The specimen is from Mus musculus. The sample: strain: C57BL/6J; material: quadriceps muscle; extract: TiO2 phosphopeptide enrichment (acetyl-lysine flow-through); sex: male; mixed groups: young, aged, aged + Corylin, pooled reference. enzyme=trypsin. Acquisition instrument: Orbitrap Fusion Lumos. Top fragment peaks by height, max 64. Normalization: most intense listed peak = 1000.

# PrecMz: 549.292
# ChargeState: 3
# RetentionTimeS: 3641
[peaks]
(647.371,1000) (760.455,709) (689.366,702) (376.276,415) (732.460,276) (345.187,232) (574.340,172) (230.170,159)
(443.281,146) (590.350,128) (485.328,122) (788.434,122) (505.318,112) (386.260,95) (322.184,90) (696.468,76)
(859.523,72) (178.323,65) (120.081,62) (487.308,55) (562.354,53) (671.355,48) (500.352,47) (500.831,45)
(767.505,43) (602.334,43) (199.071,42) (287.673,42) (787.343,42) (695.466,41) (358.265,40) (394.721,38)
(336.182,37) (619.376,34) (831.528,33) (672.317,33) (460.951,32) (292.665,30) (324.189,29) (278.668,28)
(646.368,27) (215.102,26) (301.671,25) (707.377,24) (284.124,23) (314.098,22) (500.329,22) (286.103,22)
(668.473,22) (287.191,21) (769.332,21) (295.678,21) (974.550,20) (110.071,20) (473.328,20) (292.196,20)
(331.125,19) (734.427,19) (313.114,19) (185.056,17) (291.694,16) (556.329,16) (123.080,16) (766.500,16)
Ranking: {"(tmt)-GVGFGLVDS(ph)EK(tmt)": "high, 99%"}
Modified residues: a TMT 6/10/11-plex tag on the N-terminus, phosphorylation on S9 and a TMT 6/10/11-plex tag on K11
Molecular formula: C65[13C]8H119N14[15N]2O24P
Theoretical neutral mass: 1644.8530 Da
Explained intensity: 80%
Backbone bonds with an ion: 10 of 10
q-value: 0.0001
Source protein: Calsequestrin-1 (Casq1, O09165)
Taxon: Mus musculus
Order not fixed by the main ion series: none
Fragment ions: 120.081 imm(F), 215.102 internal VD, 230.170 cleaved tag, 287.191 b1, 287.673 y3-H3PO4(2+), 345.187 y4-H3PO4(2+), 358.265 a2, 376.276 y1, 386.260 b2, 394.721 y5-H3PO4(2+), 443.281 b3, 487.308 y2-H2O, 505.318 y2, 562.354 a4, 574.340 y3-H3PO4, 590.350 b4, 619.376 a5, 647.371 b5, 672.317 y3, 689.366 y4-H3PO4, 732.460 a6, 760.455 b6, 769.332 y4-H2O, 787.343 y4, 788.434 y5-H3PO4, 831.528 a7, 859.523 b7, 974.550 b8